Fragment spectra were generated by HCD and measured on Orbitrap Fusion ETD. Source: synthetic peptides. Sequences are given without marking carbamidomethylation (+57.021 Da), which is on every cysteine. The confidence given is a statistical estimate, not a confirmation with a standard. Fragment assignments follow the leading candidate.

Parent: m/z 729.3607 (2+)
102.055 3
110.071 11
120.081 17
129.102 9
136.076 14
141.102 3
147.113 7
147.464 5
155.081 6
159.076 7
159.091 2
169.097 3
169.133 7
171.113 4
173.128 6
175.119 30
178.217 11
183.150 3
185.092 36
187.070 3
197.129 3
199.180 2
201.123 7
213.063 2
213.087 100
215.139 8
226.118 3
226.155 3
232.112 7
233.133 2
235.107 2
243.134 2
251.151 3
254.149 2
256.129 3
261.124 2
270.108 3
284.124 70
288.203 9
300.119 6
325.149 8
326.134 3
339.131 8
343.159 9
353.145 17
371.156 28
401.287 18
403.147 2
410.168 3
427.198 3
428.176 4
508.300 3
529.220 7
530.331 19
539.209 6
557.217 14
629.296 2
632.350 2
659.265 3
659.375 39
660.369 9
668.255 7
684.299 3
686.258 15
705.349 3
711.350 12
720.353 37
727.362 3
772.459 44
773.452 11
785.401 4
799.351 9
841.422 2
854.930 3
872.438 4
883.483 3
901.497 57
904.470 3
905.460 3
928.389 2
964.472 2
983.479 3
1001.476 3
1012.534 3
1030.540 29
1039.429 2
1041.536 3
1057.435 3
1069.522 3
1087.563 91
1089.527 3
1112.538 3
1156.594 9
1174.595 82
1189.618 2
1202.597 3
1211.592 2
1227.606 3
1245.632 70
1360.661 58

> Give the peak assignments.
y1 (175.119) | y2 (288.203) | y3 (401.287) | y4 (530.331) | y5 (659.375) | y6 (772.459) | y7 (901.497) | y8 (1030.540) | y9 (1087.563) | y10 (1174.595) | y11 (1245.632) | y12 (1360.661) | b2 (213.087) | b3 (284.124) | b4 (371.156) | b5 (428.176) | b6 (557.217) | b7 (686.258) | b8 (799.351) | b9 (928.389) | b10 (1057.435) | y7-H2O (883.483) | y8-H2O (1012.534) | y10-H2O (1156.594) | b4-H2O (353.145) | b5-H2O (410.168) | b6-H2O (539.209) | b7-H2O (668.255) | b10-H2O (1039.429) | a2 (185.092) | a3 (256.129) | a4 (343.159) | a6 (529.220) | prec-H2O^2 (720.353) | internal AS (159.076) | internal DA (187.070) | internal EI-CO (215.139) | internal EI (243.134) | internal SGEE (403.147) | Imm-E (102.055) | y5 M+1 (660.369) | y6 M+1 (773.452)

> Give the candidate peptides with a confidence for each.
PDASGEEIEELLR
Confidence: near certain
Next best: n/a

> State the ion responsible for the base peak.
The signal at m/z 213.087 is annotated b2: the first 2 residues (PD), charge 1+.

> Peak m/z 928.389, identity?
The annotation at m/z 928.389 is b9, which stands for the first 9 residues (PDASGEEIE), charge 1+.

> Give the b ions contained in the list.
b2, b3, b4, b5, b6, b7, b8, b9 and b10.